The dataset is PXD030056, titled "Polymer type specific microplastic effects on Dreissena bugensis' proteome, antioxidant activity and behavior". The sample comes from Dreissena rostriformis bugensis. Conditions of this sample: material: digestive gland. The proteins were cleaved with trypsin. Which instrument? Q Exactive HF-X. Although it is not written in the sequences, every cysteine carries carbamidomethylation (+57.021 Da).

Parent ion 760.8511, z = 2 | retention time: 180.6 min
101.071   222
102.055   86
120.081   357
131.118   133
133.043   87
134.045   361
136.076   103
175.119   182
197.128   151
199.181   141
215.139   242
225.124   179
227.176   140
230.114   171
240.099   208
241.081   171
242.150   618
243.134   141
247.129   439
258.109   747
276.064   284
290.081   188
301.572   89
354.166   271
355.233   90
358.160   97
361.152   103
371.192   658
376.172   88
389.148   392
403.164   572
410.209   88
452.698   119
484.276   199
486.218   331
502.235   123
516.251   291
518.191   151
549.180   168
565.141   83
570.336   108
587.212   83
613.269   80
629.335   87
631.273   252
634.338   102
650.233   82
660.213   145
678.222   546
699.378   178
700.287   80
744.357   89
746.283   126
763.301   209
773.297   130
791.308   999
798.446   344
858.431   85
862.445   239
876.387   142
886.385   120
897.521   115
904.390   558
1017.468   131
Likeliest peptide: CDICELIIQELD 99%
Monoisotopic mass: 1519.6898 Da; Mass error: -1.4 ppm; Explained intensity: 51%; Backbone bonds with an ion: 10 of 11; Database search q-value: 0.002; Order not fixed by the main ion series: C1-D2
Fragment assignments:
101.071   222 imm(Q)
102.055   86 imm(E)
120.081   357 unassigned
131.118   133 unassigned
133.043   87 a1
134.045   361 y1
136.076   103 unassigned
175.119   182 unassigned
197.128   151 unassigned
199.181   141 unassigned
215.139   242 unassigned
225.124   179 unassigned
227.176   140 unassigned
230.114   171 unassigned
240.099   208 unassigned
241.081   171 unassigned
242.150   618 unassigned
243.134   141 unassigned
247.129   439 y2
258.109   747 unassigned
276.064   284 b2
290.081   188 unassigned
301.572   89 unassigned
354.166   271 unassigned
355.233   90 int IIQ
358.160   97 y3-H2O
361.152   103 a3
371.192   658 int IQE
376.172   88 y3
389.148   392 b3
403.164   572 int ICE
410.209   88 unassigned
452.698   119 unassigned
484.276   199 int IIQE
486.218   331 y4-H2O
502.235   123 unassigned
516.251   291 int ICEL
518.191   151 int DICE
549.180   168 b4
565.141   83 unassigned
570.336   108 unassigned
587.212   83 unassigned
613.269   80 unassigned
629.335   87 unassigned
631.273   252 unassigned
634.338   102 unassigned
650.233   82 unassigned
660.213   145 b5-H2O
678.222   546 b5
699.378   178 unassigned
700.287   80 unassigned
744.357   89 unassigned
746.283   126 unassigned
763.301   209 unassigned
773.297   130 b6-H2O
791.308   999 b6
798.446   344 unassigned
858.431   85 unassigned
862.445   239 unassigned
876.387   142 unassigned
886.385   120 b7-H2O
897.521   115 unassigned
904.390   558 b7
1017.468   131 b8